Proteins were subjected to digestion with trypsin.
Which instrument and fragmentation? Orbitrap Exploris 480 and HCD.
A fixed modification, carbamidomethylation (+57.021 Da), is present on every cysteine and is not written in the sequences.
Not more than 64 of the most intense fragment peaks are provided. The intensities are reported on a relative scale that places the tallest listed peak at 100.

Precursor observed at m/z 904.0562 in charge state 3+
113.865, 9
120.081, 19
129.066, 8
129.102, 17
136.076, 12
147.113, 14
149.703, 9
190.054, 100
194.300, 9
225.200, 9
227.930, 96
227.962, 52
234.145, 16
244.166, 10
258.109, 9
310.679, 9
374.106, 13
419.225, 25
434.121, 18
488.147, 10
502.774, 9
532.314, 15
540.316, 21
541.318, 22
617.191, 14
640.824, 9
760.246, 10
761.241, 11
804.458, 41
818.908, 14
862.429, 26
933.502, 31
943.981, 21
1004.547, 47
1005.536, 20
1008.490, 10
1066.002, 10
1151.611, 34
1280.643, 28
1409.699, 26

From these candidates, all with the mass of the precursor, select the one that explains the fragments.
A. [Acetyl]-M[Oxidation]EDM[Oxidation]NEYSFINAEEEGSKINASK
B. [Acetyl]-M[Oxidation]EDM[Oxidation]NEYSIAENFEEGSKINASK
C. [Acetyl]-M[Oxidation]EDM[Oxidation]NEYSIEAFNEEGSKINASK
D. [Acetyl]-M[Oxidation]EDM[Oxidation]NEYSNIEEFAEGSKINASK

Candidate D.

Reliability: 99%
What each peak is: 147.11 -> y1, 234.15 -> y2, 419.23 -> y4, 532.31 -> y5, 804.46 -> y8, 933.50 -> y9, 1004.55 -> y10, 502.77 -> y10^2, 1151.61 -> y11, 1280.64 -> y12, 640.82 -> y12^2, 1409.70 -> y13, 818.91 -> y15^2, 862.43 -> y16^2, 1008.49 -> y18^2, 190.05 -> b1, 434.12 -> b3, 129.10 -> y1-H2O, 760.25 -> b6-CH4SO, 258.11 -> int. AEG, 120.08 -> F immonium, 136.08 -> Y immonium